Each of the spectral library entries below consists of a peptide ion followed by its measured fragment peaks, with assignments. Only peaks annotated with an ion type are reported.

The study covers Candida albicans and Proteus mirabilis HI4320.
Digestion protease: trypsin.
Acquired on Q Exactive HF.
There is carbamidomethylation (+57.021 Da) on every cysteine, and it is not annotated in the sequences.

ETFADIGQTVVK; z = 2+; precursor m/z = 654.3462
<peaks>
MZ = 120.081 | intensity = 1.00 | ion = Imm-F
MZ = 129.102 | intensity = 0.05 | ion = y1-H2O
MZ = 130.086 | intensity = 0.06 | ion = y1-NH3
MZ = 147.113 | intensity = 0.10 | ion = y1
MZ = 173.128 | intensity = 0.02 | ion = int(TV-CO)
MZ = 186.087 | intensity = 0.05 | ion = int(GQ)
MZ = 191.117 | intensity = 0.08 | ion = int(FA-CO)
MZ = 201.123 | intensity = 0.09 | ion = int(TV)
MZ = 203.101 | intensity = 0.09 | ion = a2
MZ = 213.086 | intensity = 0.19 | ion = b2-H2O
MZ = 219.112 | intensity = 0.07 | ion = int(FA)
MZ = 221.128 | intensity = 0.08 | ion = int(TF-CO)
MZ = 228.170 | intensity = 0.02 | ion = y2-H2O
MZ = 229.118 | intensity = 0.03 | ion = int(DI)
MZ = 231.096 | intensity = 0.07 | ion = b2
MZ = 246.181 | intensity = 0.11 | ion = y2
MZ = 249.123 | intensity = 0.03 | ion = int(TF)
MZ = 269.123 | intensity = 0.08 | ion = int(GQT-H2O)
MZ = 287.134 | intensity = 0.08 | ion = int(GQT)
MZ = 299.172 | intensity = 0.04 | ion = int(IGQ)
MZ = 334.139 | intensity = 0.16 | ion = int(FAD)
MZ = 345.249 | intensity = 0.06 | ion = y3
MZ = 360.155 | intensity = 0.13 | ion = b3-H2O
MZ = 386.205 | intensity = 0.04 | ion = int(GQTV)
MZ = 414.197 | intensity = 0.02 | ion = int(DIGQ)
MZ = 431.192 | intensity = 0.05 | ion = b4-H2O
MZ = 446.295 | intensity = 0.09 | ion = y4
MZ = 546.217 | intensity = 0.03 | ion = b5-H2O
MZ = 574.352 | intensity = 0.02 | ion = y5
MZ = 631.376 | intensity = 0.24 | ion = y6
MZ = 744.459 | intensity = 0.12 | ion = y7
MZ = 859.486 | intensity = 0.14 | ion = y8
MZ = 930.522 | intensity = 0.11 | ion = y9
MZ = 1077.593 | intensity = 0.02 | ion = y10
</peaks>
Posterior probability: 99%

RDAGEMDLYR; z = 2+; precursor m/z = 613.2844
<peaks>
MZ = 136.076 | intensity = 0.71 | ion = Imm-Y
MZ = 157.108 | intensity = 0.09 | ion = y1-H2O
MZ = 158.092 | intensity = 0.23 | ion = y1-NH3
MZ = 175.119 | intensity = 0.85 | ion = y1
MZ = 247.075 | intensity = 0.05 | ion = int(MD)
MZ = 255.109 | intensity = 0.15 | ion = b2-NH3
MZ = 265.119 | intensity = 0.11 | ion = b5++
MZ = 272.135 | intensity = 0.16 | ion = b2
MZ = 321.156 | intensity = 0.22 | ion = y2-NH3
MZ = 338.180 | intensity = 0.09 | ion = y2
MZ = 451.266 | intensity = 0.76 | ion = y3
MZ = 501.241 | intensity = 0.06 | ion = a5
MZ = 512.208 | intensity = 0.11 | ion = b5-NH3
MZ = 529.235 | intensity = 0.24 | ion = b5
MZ = 566.292 | intensity = 0.05 | ion = y4
MZ = 604.772 | intensity = 0.14 | ion = parent-NH3++
MZ = 643.252 | intensity = 0.05 | ion = b6-NH3
MZ = 660.274 | intensity = 0.09 | ion = b6
MZ = 697.331 | intensity = 0.11 | ion = y5
MZ = 758.275 | intensity = 0.34 | ion = b7-NH3
MZ = 775.303 | intensity = 1.00 | ion = b7
MZ = 883.391 | intensity = 0.09 | ion = y7
MZ = 888.387 | intensity = 0.19 | ion = b8
MZ = 954.434 | intensity = 0.25 | ion = y8
MZ = 1023.459 | intensity = 0.12 | ion = a9
MZ = 1051.452 | intensity = 0.06 | ion = b9
MZ = 1052.440 | intensity = 0.06 | ion = y9-NH3
MZ = 1069.460 | intensity = 0.15 | ion = y9
</peaks>
Posterior probability: 99%

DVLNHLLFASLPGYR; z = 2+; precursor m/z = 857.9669
<peaks>
MZ = 120.081 | intensity = 0.55 | ion = Imm-F
MZ = 136.076 | intensity = 1.00 | ion = Imm-Y
MZ = 158.092 | intensity = 0.27 | ion = y1-NH3
MZ = 175.119 | intensity = 0.79 | ion = y1
MZ = 187.107 | intensity = 0.58 | ion = a2
MZ = 215.102 | intensity = 0.40 | ion = b2
MZ = 251.150 | intensity = 0.22 | ion = int(HL)
MZ = 365.195 | intensity = 0.25 | ion = int(LNH)
MZ = 475.227 | intensity = 0.51 | ion = y4-NH3
MZ = 492.255 | intensity = 0.42 | ion = y4
MZ = 579.285 | intensity = 0.27 | ion = b5
MZ = 763.409 | intensity = 0.28 | ion = y7
MZ = 910.476 | intensity = 0.41 | ion = y8
MZ = 1023.553 | intensity = 0.90 | ion = b9
MZ = 1136.640 | intensity = 0.31 | ion = y10
</peaks>
Posterior probability: 99%

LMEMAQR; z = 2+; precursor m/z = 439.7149
<peaks>
MZ = 158.092 | intensity = 0.23 | ion = y1-NH3
MZ = 175.119 | intensity = 0.76 | ion = y1
MZ = 217.137 | intensity = 0.82 | ion = a2
MZ = 245.130 | intensity = 0.15 | ion = b2
MZ = 286.151 | intensity = 0.20 | ion = y2-NH3
MZ = 303.177 | intensity = 0.09 | ion = y2
MZ = 331.145 | intensity = 0.06 | ion = int(MAQ)
MZ = 357.186 | intensity = 0.17 | ion = y3-NH3
MZ = 374.216 | intensity = 0.21 | ion = y3
MZ = 392.131 | intensity = 0.04 | ion = int(MEM)
MZ = 505.255 | intensity = 0.62 | ion = y4
MZ = 616.284 | intensity = 0.17 | ion = y5-H2O
MZ = 634.296 | intensity = 1.00 | ion = y5
MZ = 765.337 | intensity = 0.44 | ion = y6
</peaks>
Posterior probability: 99%

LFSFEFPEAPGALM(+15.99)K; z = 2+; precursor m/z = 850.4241
<peaks>
MZ = 120.081 | intensity = 1.00 | ion = Imm-F
MZ = 129.102 | intensity = 0.10 | ion = y1-H2O
MZ = 226.119 | intensity = 0.17 | ion = int(APG)
MZ = 233.165 | intensity = 0.51 | ion = a2
MZ = 242.150 | intensity = 0.10 | ion = int(GAL)
MZ = 261.160 | intensity = 0.35 | ion = b2
MZ = 277.118 | intensity = 0.27 | ion = y2-NH3
MZ = 294.149 | intensity = 0.14 | ion = y2
MZ = 298.141 | intensity = 0.23 | ion = int(PEA)
MZ = 330.180 | intensity = 0.23 | ion = b3-H2O
MZ = 339.203 | intensity = 0.16 | ion = int(PGAL)
MZ = 343.237 | intensity = 0.08 | ion = y3-CH4SO
MZ = 348.194 | intensity = 0.16 | ion = b3
MZ = 407.232 | intensity = 0.16 | ion = y3
MZ = 424.186 | intensity = 0.07 | ion = int(FEF)
MZ = 486.240 | intensity = 0.08 | ion = int(PGALM(+15.99))
MZ = 495.254 | intensity = 0.08 | ion = b4
MZ = 511.221 | intensity = 0.10 | ion = int(FSFE)
MZ = 523.251 | intensity = 0.10 | ion = int(PEAPGA)
MZ = 568.345 | intensity = 0.68 | ion = y6-CH4SO
MZ = 632.345 | intensity = 0.85 | ion = y6
MZ = 639.380 | intensity = 0.19 | ion = y7-CH4SO
MZ = 703.378 | intensity = 0.18 | ion = y7
MZ = 865.478 | intensity = 0.46 | ion = y9-CH4SO
MZ = 929.477 | intensity = 0.28 | ion = y9
MZ = 1012.551 | intensity = 0.07 | ion = y10-CH4SO
</peaks>
Posterior probability: 99%

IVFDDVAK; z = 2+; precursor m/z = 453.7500
<peaks>
MZ = 120.081 | intensity = 1.00 | ion = Imm-F
MZ = 129.102 | intensity = 0.39 | ion = y1-H2O
MZ = 130.086 | intensity = 0.33 | ion = y1-NH3
MZ = 147.113 | intensity = 0.31 | ion = y1
MZ = 185.165 | intensity = 0.48 | ion = a2
MZ = 200.139 | intensity = 0.11 | ion = y2-H2O
MZ = 201.122 | intensity = 0.11 | ion = y2-NH3
MZ = 213.160 | intensity = 0.09 | ion = b2
MZ = 218.150 | intensity = 0.23 | ion = y2
MZ = 317.218 | intensity = 0.11 | ion = y3
MZ = 330.129 | intensity = 0.07 | ion = int(DDV)
MZ = 378.129 | intensity = 0.37 | ion = int(FDD)
MZ = 401.169 | intensity = 0.06 | ion = int(DDVA)
MZ = 432.246 | intensity = 0.09 | ion = y4
MZ = 694.338 | intensity = 0.19 | ion = y6
</peaks>
Posterior probability: 98%